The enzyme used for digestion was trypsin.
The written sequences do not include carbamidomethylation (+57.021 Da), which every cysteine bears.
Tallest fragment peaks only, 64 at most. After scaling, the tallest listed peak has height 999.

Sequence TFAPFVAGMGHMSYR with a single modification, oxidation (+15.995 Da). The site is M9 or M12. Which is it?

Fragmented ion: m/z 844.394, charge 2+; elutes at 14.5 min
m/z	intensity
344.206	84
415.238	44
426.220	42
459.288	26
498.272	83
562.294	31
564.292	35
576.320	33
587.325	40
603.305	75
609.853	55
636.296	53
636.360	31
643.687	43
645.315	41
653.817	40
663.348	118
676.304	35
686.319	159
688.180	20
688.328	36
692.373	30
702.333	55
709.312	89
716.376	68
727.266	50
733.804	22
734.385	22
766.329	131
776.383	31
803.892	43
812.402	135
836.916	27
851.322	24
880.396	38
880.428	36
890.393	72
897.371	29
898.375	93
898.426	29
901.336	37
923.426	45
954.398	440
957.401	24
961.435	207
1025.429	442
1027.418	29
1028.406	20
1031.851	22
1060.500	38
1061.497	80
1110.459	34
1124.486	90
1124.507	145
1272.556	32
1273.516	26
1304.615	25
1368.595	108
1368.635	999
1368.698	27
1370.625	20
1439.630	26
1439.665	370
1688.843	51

The modification is on M12: TFAPFVAGMGHM[Oxidation]SYR. Take y5 at 709.312 and y6 at 766.329: this evidence fits M12 and not M9.

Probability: 99%
Identified fragments: {"int APFV": 415.238, "b5": 564.292, "y11^2": 636.296, "y5-CH4SO": 645.315, "b6": 663.348, "y12-NH3^2": 676.304, "y6-CH4SO": 702.333, "y5": 709.312, "b7-H2O": 716.376, "b7": 734.385, "y6": 766.329, "y8-CH4SO": 890.393, "y7": 897.371, "y8": 954.398, "y9-CH4SO": 961.435, "y9": 1025.429, "y10-CH4SO": 1060.500, "y10": 1124.507, "y12": 1368.635, "y13": 1439.665}